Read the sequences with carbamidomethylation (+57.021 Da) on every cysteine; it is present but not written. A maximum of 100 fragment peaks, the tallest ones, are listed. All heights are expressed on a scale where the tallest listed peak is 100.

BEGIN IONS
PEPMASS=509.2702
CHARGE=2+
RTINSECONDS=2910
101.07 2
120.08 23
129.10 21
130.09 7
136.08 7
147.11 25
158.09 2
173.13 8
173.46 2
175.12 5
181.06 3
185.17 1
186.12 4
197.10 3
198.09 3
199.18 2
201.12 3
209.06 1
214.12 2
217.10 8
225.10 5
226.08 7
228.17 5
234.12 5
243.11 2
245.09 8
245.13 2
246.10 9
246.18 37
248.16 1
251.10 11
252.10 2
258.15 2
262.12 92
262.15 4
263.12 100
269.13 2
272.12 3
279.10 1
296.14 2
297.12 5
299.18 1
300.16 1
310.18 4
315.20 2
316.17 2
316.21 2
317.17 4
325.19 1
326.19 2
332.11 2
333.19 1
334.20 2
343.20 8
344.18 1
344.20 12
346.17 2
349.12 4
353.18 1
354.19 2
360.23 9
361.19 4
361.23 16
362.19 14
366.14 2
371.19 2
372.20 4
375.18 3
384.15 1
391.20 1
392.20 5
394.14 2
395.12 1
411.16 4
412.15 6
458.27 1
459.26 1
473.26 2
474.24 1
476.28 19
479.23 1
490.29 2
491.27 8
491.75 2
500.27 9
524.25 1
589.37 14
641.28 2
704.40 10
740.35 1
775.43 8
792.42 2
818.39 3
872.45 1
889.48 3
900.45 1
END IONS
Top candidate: QNADILTSR
Probability correct: 0.99
Mods: none
Chemical formula: C41H72N14O16
Precursor mass error: +0.8 ppm
Explained intensity: 17%
Backbone bonds with an ion: 7 of 8
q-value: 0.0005
From protein: Phosphoribosylformylglycinamidine synthase (purL, D5RA32)
Taxon: Fusobacterium nucleatum
Residues whose order the peaks leave open: L6-T7
Annotation: 175.12: y1; 262.15: y2; 476.28: y4; 589.37: y5; 704.40: y6; 775.43: y7; 889.48: y8; 243.11: b2; 158.09: y1-NH3; 245.13: y2-NH3; 346.17: y3-NH3; 458.27: y4-H2O; 459.26: y4-NH3; 872.45: y8-NH3; 225.10: b2-H2O; 226.08: b2-NH3; 296.14: b3-H2O; 297.12: b3-NH3; 411.16: b4-H2O; 412.15: b4-NH3; 524.25: b5-H2O; 101.07: a1; 500.27: precursor-H2O 2+

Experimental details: Source species: Fusobacterium nucleatum subsp. nucleatum ATCC 23726. Conditions of this sample: strain: ATCC 23726; material: cells; genome: NZ_CP028109.1. Digested with trypsin. The spectra come from Orbitrap Fusion, and fragmentation was by HCD.